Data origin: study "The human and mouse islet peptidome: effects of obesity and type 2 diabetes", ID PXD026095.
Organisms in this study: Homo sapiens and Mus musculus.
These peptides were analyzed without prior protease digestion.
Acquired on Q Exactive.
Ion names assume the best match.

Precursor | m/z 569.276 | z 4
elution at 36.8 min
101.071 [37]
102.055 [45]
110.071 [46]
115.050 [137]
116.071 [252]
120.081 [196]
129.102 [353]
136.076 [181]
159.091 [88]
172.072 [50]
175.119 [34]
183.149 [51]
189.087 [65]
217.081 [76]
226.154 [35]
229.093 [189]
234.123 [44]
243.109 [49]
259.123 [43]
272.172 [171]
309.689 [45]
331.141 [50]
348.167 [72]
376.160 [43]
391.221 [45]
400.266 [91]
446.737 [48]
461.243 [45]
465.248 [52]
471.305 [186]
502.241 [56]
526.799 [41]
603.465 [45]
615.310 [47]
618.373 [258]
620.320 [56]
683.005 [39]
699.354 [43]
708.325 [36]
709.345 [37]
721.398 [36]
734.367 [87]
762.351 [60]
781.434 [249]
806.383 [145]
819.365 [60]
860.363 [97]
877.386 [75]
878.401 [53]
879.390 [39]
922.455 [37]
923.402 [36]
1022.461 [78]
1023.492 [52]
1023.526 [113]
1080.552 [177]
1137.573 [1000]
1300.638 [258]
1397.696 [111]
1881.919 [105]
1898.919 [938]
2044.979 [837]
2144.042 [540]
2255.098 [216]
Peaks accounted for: y1 +R = 175.119; y2 +P = 272.172; y3 +K = 400.266; y4 +A = 471.305; y5 +F = 618.373; y5²⁺ = 309.689; y6 +Y = 781.434; y6²⁺ = 391.221; y9 +GGQ = 1023.526; y10 +G = 1080.552; y11 +G = 1137.573; y12 +Y = 1300.638; y13 +P = 1397.696; y13²⁺ = 699.354; y19 = 1898.919; y20²⁺ +F = 1023.492; b2 +GG = 115.050; b3 +N = 229.093; b4 +F = 376.160; b10 = 877.386; y7-NH3²⁺ = 446.737; y16-NH3²⁺ = 806.383; y19-NH3 = 1881.919; b10-NH3 = 860.363; a4 = 348.167; int GN = 172.072; int KP = 226.154; int GGQ = 243.109; imm(Q) = 101.071; imm(F) = 120.081; imm(Y) = 136.076
Possible sequences: {"GGNFGGRSSGPYGGGGQYFAKPR": "very high"}
PTMs: none | Intensity explained: 59% | Bonds covered: 14 of 22 | Measured neutral mass: 2273.075 Da | Order not shown by the fragments: G5-G10, G15-Q17